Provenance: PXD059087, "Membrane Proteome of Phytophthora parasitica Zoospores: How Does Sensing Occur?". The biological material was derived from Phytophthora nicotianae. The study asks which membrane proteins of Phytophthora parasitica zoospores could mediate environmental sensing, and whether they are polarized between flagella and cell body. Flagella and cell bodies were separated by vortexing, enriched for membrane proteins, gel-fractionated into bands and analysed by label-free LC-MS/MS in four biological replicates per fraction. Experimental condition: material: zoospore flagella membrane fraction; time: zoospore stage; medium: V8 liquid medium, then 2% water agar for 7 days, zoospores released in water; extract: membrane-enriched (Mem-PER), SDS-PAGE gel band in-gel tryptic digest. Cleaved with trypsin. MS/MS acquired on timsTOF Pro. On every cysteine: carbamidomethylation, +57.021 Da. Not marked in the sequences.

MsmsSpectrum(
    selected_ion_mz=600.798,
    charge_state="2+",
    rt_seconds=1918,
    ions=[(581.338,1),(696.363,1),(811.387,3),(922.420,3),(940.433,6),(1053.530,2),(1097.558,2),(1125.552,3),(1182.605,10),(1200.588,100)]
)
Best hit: FIEDDKILLG and a calcium ion in place of two protons (+37.947 Da), position not fixed by the fragments - 0.40
Observed mass: 1199.581 Da
Matched peaks: 696.363 -> y6, 811.387 -> y7, 922.420 -> y8-H2O, 940.433 -> y8, 1053.530 -> y9, 1097.558 -> a9, 1125.552 -> b9, 1200.588 -> prec